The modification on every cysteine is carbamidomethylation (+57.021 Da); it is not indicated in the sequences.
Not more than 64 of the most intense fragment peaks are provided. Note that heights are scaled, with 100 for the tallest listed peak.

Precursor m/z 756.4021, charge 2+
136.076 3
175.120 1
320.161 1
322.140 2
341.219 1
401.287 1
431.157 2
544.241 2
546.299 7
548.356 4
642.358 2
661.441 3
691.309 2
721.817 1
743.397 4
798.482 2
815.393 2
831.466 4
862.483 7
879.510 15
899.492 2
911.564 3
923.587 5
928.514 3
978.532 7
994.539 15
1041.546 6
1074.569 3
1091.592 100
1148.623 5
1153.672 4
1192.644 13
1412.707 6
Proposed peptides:
  VGYTPDW[Dioxidation]IFLLR (high, 90%)
Modifications: dioxidation on W7
Elemental formula: C73H106N16O19
Precursor error: +5.0 ppm
Bonds covered: 8 of 11
Measured neutral mass: 1510.790 Da
Peak annotations:
1091.592,y8
879.510,y6
994.539,y7
1192.644,y9
862.483,y6-NH3
546.299,y8++
548.356,y4
661.441,y5
136.076,imm(Y)
1074.569,y8-NH3
431.157,int PDW[Dioxidation]
544.241,int PDW[Dioxidation]I
322.140,int GYT
691.309,int PDW[Dioxidation]IF
320.161,b3
175.120,y1
401.287,y3

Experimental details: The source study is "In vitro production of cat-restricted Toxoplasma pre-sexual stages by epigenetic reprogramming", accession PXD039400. Species listed for the study: Homo sapiens and Toxoplasma gondii RH. Sample conditions: strain: RH AP2XII-1 mAID / AP2XI-2 mAID; material: infected human foreskin fibroblast cells; genotype: AP2XII-1 and AP2XI-2 conditional double knockdown (auxin-inducible degron); treatment: indole-3-acetic acid (AP2 depletion); time: 48 h; medium: DMEM with 10% fetal bovine serum. Proteins were proteolysed with trypsin. Measured on Q Exactive HF.